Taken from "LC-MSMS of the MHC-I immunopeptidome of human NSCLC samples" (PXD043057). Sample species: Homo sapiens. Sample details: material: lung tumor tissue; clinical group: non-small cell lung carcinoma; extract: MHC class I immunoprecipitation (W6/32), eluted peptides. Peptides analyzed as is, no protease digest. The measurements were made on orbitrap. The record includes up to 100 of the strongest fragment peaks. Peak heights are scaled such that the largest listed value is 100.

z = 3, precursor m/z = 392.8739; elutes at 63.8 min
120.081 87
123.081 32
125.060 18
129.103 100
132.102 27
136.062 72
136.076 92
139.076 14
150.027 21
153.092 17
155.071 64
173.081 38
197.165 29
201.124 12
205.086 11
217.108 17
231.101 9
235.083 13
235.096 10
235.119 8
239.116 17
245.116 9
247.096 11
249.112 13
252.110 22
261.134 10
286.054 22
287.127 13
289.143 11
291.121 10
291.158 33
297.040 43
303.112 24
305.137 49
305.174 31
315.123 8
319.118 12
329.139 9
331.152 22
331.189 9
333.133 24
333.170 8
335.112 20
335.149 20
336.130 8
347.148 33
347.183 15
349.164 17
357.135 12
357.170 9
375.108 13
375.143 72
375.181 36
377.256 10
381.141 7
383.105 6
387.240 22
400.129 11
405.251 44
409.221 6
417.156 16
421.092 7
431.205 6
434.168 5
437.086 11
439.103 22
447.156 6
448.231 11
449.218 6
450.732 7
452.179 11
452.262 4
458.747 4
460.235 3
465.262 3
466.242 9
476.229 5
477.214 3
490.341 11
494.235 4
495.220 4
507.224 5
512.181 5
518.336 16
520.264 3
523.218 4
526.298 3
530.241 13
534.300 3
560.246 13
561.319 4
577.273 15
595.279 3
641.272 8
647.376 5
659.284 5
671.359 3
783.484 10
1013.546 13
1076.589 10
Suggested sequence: KYIIELNHM(+15.99), probability 99%
Modifications: oxidation on M9; Precursor mass error: -0.9 ppm; Share of listed intensity explained: 17%; Source protein: Protein yippee-like 3 (YPEL3, P61236); Protein's organism: Homo sapiens; Observed mass: 1175.600 Da; Order not fixed by the main ion series: K1-I3, H8-M9
Annotation:
303.112 → y(2)
417.156 → y(3)
530.241 → y(4)
659.284 → y(5)
405.251 → b(3)
518.336 → b(4)
647.376 → b(5)
239.116 → y(2)-CH4SO
400.129 → y(3)-NH3
466.242 → y(4)-CH4SO
641.272 → y(5)-H2O
387.240 → b(3)-H2O
377.256 → a(3)
490.341 → a(4)
136.076 → immonium Y